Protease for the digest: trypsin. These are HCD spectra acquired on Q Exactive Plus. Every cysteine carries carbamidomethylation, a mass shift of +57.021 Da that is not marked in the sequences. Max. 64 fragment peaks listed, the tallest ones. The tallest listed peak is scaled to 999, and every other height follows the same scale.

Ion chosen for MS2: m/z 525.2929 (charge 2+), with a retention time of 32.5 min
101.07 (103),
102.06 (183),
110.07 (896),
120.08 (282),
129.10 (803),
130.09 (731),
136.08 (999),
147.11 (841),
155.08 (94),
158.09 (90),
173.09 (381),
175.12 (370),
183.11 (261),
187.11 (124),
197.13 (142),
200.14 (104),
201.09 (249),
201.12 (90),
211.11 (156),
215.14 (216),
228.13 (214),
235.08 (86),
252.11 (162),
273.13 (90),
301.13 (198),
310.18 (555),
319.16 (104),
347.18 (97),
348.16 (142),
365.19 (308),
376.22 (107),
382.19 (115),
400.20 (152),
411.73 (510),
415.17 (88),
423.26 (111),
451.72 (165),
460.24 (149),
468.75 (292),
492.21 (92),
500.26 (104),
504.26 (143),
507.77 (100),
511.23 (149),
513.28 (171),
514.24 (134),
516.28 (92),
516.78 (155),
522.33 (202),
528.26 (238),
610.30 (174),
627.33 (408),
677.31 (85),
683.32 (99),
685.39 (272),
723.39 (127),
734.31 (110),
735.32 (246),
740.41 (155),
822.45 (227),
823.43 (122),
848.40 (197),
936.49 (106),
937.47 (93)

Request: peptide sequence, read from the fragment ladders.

For precursor m/z 525.2929 and charge 2+: neutral mass 1048.571 Da.

y series, C-terminal residue first, counted from water plus a proton (19.018):
y1 147.11: +128.09 = K
y2 310.18: +163.07 = Y
y3 423.26: +113.08 = L/I
y4 522.33: +99.07 = V
y5 685.39: +163.06 = Y
y6 822.45: +137.06 = H
y7 936.49: +114.04 = N
Final y -> MH+: 113.09 = L/I

Reading from the N-terminal end, the b series starts at a proton (1.007):
b2 228.13: +227.12 = maybe A + R, or L/I + N, or Q + V; order not shown
b3 365.19: +137.06 = H
b4 528.26: +163.07 = Y
b5 627.33: +99.07 = V
b6 740.41: +113.08 = L/I
The gap from the last b ion to the whole peptide (MH+, less water) is 291.16, which corresponds to maybe K + Y; order not shown

The matching sequence is LNHYVLYK, which has a calculated mass of 1048.571 Da. Telling L from I takes more than these masses.

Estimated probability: 0.99
Annotated peaks:
110.07  imm. H
129.10  y1-H2O
130.09  y1-NH3
136.08  imm. Y
147.11  y1
200.14  a2
211.11  b2-NH3
228.13  b2
252.11  int(NH)
273.13  int(HY-CO)
301.13  int(HY)
310.18  y2
347.18  b3-H2O
348.16  b3-NH3
365.19  b3
376.22  int(YVL)
400.20  int(HYV)
411.73  y6++
415.17  int(NHY)
423.26  y3
460.24  y7-NH3++
468.75  y7++
500.26  a4
511.23  b4-NH3
513.28  int(HYVL)
514.24  int(NHYV)
516.28  p-H2O++
516.78  p-NH3++
522.33  y4
528.26  b4
610.30  b5-NH3
627.33  b5
685.39  y5
723.39  b6-NH3
740.41  b6
822.45  y6
936.49  y7